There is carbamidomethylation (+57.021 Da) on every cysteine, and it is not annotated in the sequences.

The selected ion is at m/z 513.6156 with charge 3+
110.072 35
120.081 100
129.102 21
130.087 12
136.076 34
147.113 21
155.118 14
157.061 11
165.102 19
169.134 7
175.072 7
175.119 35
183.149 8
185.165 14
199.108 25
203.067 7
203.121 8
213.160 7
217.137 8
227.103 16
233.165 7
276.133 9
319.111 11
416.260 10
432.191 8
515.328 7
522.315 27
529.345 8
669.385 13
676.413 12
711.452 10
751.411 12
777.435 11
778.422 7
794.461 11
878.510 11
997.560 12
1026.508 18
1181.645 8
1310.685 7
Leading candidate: LPEPSHTTFLLQR (highly likely)
Monoisotopic mass: 1537.8253 Da | Mass error: -0.2 ppm | Intensity explained: 39% | Bond coverage: 5 of 12 | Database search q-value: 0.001
Fragment matches:
175.119: y1
416.260: y3
529.345: y4
676.413: y5
878.510: y7
997.560: y8-H2O
1181.645: y10-H2O
1310.685: y11-H2O
183.149: a2
110.072: imm. H
120.081: imm. F

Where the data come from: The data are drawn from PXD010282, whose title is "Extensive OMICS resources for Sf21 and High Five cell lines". Species listed for the study: Spodoptera frugiperda and Trichoplusia ni. Conditions of this sample: strain: Sf21; material: cells; extract: tryptic peptides, high pH reversed-phase prefractionated; method: MaxQuant Andromeda peak list, HCD FTMS. Proteins were digested with trypsin. Processing: isotope clusters collapsed and converted to charge 1; other peaks left as measured.